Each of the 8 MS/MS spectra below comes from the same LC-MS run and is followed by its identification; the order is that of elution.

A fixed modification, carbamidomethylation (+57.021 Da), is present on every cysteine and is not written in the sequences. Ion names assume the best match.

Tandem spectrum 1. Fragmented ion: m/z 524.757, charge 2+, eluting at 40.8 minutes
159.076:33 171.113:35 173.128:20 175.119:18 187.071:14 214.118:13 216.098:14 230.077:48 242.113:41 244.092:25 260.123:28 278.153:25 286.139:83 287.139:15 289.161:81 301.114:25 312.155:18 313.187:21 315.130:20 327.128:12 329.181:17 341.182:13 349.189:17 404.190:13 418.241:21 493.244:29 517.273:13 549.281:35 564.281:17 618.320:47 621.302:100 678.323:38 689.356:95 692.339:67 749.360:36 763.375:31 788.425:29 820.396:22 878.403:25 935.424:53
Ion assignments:
- 171.113: b2
- 216.098: int AGS
- 244.092: int GDA
- 278.153: y2
- 286.139: b3
- 315.130: int GDAA
- 349.189: y3
- 493.244: y5
- 564.281: y6
- 621.302: y7
- 692.339: y8
- 763.375: y9
- 878.403: y10
- 935.424: y11
Candidates, best first:
1. LGDAAGAGSAMK: secure
Probably mixed in: TGTVATIDNR, 2+, precursor 524.27. Ions: b2 159.076, y1 175.119, b3 260.123, y2 289.161, y3 404.190, y4 517.273, y5 618.320, y6 689.356, y7 788.425

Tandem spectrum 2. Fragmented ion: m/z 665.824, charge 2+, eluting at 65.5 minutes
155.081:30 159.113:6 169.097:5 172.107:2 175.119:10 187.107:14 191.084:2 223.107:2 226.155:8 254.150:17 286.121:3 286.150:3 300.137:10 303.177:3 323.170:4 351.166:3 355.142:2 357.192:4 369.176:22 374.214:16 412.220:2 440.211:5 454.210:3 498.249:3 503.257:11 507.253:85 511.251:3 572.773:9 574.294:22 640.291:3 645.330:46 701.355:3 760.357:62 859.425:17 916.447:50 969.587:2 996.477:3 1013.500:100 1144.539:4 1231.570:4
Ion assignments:
- 155.081: int PG
- 159.113: a2
- 169.097: b2-H2O
- 175.119: y1
- 187.107: b2
- 254.150: int PGV
- 286.121: int MPG
- 286.150: y2-NH3
- 300.137: b3-H2O
- 303.177: y2
- 323.170: y6^2+
- 357.192: y3-NH3
- 369.176: int PGVD
- 374.214: y3
- 440.211: int PGVDA
- 454.210: b5-H2O
- 498.249: y10-H2O^2+
- 503.257: y4
- 507.253: y10^2+
- 511.251: int PGVDAA
- 572.773: y11^2+
- 574.294: y5
- 645.330: y6
- 760.357: y7
- 859.425: y8
- 916.447: y9
- 996.477: y10-NH3
- 1013.500: y10
- 1144.539: y11
- 1231.570: y12
Candidates, best first:
1. VSMPGVDAAEAQR: secure

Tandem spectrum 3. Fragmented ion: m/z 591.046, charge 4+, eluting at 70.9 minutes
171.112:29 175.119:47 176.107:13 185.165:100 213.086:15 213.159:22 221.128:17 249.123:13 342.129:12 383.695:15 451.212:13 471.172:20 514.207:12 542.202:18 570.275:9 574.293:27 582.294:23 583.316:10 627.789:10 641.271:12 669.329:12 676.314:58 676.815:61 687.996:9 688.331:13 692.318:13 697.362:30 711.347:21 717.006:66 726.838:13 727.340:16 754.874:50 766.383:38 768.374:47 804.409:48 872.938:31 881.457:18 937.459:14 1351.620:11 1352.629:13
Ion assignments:
- 175.119: y1
- 185.165: a2
- 213.086: int PD
- 213.159: b2
- 383.695: y7^2+
- 582.294: y16^3+
- 669.329: y6
- 687.996: y19^3+
- 688.331: y19^3+ iso1
- 697.362: y13^2+
- 717.006: y20^3+
- 754.874: y14^2+
- 766.383: y7
- 804.409: y15^2+
- 872.938: y16^2+
- 937.459: y17^2+
Candidates, best first:
1. VISGMEHVDAITRGEPPANPDR: probable

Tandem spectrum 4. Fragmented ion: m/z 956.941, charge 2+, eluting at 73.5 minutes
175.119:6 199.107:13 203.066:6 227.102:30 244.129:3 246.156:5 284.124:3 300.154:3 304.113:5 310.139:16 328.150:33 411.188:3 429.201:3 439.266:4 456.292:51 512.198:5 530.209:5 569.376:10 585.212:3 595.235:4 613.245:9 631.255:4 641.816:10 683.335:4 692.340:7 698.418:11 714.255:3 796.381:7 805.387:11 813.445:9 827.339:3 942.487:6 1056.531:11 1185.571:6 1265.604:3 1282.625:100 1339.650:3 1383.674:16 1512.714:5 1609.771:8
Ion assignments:
- 175.119: y1
- 199.107: int TP
- 203.066: b2
- 227.102: int PE
- 246.156: y2
- 304.113: b3
- 310.139: int TPE-H2O
- 328.150: int TPE
- 439.266: y4-NH3
- 456.292: y4
- 512.198: b5-H2O
- 530.209: b5
- 569.376: y5
- 585.212: int PENED
- 613.245: b6-H2O
- 631.255: b6
- 641.816: y11^2+
- 683.335: y12-H2O^2+
- 692.340: y12^2+
- 698.418: y6
- 714.255: int PENEDE
- 796.381: y14-H2O^2+
- 805.387: y14^2+
- 813.445: y7
- 942.487: y8
- 1056.531: y9
- 1185.571: y10
- 1265.604: y11-NH3
- 1282.625: y11
- 1383.674: y12
- 1512.714: y13
- 1609.771: y14
Candidates, best first:
1. SDTPETPENEDEIPIAR: secure

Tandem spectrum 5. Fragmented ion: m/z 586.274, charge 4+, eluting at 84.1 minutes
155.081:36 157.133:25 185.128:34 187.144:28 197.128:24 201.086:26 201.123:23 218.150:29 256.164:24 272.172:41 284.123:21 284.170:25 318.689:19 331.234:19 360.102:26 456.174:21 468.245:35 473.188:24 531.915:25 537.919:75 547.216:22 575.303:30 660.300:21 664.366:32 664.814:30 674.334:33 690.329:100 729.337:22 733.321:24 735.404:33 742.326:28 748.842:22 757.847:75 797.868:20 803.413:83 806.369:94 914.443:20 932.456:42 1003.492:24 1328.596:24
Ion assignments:
- 157.133: a2
- 185.128: b2
- 256.164: b3
- 284.123: int PGE
- 284.170: y2
- 456.174: int PGEGD
- 537.919: y14^3+
- 660.300: b7
- 664.814: y11^2+
- 729.337: y12^2+
- 748.842: y13-H2O^2+
- 757.847: y13^2+
- 797.868: y14-NH3^2+
- 806.369: y14^2+
Candidates, best first:
1. IAAMDSAAPGEGDDDLLREMHK: probable
Probably mixed in: EVKEPVAAEIDDELAK, 3+, precursor 585.97. Ions: y2 218.150, y3 331.234, y5 575.303, y6 690.329, y7 803.413, y8 932.456, y9 1003.492

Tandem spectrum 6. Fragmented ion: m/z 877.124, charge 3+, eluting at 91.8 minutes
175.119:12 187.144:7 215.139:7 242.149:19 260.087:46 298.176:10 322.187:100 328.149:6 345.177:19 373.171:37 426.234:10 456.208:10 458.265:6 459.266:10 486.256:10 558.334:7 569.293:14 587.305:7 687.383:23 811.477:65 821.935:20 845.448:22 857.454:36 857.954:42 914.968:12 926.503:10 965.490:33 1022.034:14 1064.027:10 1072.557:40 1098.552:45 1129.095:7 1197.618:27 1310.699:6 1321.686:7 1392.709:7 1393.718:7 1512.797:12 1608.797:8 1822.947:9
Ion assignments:
- 175.119: y1
- 187.144: int IT-CO
- 215.139: int IT
- 260.087: b3
- 322.187: y2
- 345.177: a4
- 373.171: b4
- 486.256: b5
- 569.293: b6-H2O
- 587.305: b6
- 687.383: y12^2+
- 821.935: y15^2+
- 857.454: y16^2+
- 857.954: y16^2+ iso1
- 914.968: y17^2+
- 965.490: y18^2+
- 1022.034: y19^2+
- 1072.557: y20^2+
- 1129.095: y21^2+
Candidates, best first:
1. SGDLITITDAPGDKTNIRPAGVDFR: probable
Probably mixed in: LQTTLVGDDPGVVLGNR, 2+, precursor 877.48. Ions: b2 242.149, y4 459.266, y5 558.334, y8 811.477, y9 926.503, y11 1098.552, y12 1197.618, y13 1310.699, y15 1512.797

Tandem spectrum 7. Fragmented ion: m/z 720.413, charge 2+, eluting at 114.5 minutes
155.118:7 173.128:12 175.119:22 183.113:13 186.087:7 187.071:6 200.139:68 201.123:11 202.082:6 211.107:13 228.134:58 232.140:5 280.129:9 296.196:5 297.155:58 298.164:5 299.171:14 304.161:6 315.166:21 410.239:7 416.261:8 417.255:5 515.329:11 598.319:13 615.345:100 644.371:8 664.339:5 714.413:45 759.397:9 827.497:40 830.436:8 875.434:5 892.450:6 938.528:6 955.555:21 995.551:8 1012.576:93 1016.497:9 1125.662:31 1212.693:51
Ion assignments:
- 173.128: int LS-CO
- 175.119: y1
- 183.113: int LS-H2O
- 186.087: int GQ
- 200.139: a2
- 201.123: int LS
- 211.107: b2-NH3
- 228.134: b2
- 297.155: b3-H2O
- 299.171: int LGQ
- 304.161: y2
- 315.166: b3
- 410.239: b4-H2O
- 598.319: y5-NH3
- 615.345: y5
- 714.413: y6
- 827.497: y7
- 938.528: y8-NH3
- 955.555: y8
- 995.551: y9-NH3
- 1012.576: y9
- 1125.662: y10
- 1212.693: y11
Candidates, best first:
1. NLSLGQLVPTLER: secure

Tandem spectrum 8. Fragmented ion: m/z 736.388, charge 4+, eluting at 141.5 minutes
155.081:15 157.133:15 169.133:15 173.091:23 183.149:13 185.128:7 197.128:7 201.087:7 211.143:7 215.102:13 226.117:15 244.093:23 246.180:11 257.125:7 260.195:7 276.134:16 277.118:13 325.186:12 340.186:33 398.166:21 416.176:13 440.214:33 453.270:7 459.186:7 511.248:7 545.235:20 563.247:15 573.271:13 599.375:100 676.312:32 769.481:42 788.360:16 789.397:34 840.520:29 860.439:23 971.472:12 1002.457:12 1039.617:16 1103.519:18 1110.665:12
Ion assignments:
- 155.081: b2-H2O
- 157.133: int AL-CO
- 173.091: b2
- 183.149: int IP-CO
- 185.128: int AL
- 211.143: int IP
- 215.102: int VD
- 226.117: int PGA
- 244.093: int ADG
- 257.125: int QQ
- 260.195: y2
- 276.134: int FQ
- 325.186: int PGAV
- 340.186: int PLE
- 398.166: b5-H2O
- 416.176: b5
- 440.214: int PGAVD
- 453.270: int IPLE
- 511.248: int PGAVDA
- 545.235: b6-H2O
- 563.247: b6
- 599.375: y5
- 769.481: y7
- 788.360: b9
- 840.520: y8
- 1002.457: b11
- 1039.617: y10
- 1110.665: y11
Candidates, best first:
1. TADGAFPGAVDAAALFQQTAAQAGIPLEIK: probable
Probably mixed in: EAFELVDSLVDQALADDEVK, 3+, precursor 736.03. Ions: b2 201.087, y2 246.180, y6 676.312, y7 789.397, y8 860.439, y10 1103.519

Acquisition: Species listed for the study: Alteromonas macleodii and Ruegeria pomeroyi DSS-3. Conditions of this sample: strain: DSS-3; material: cells; medium: acetate. Digestion: trypsin. Mass spectrometer: Orbitrap Fusion.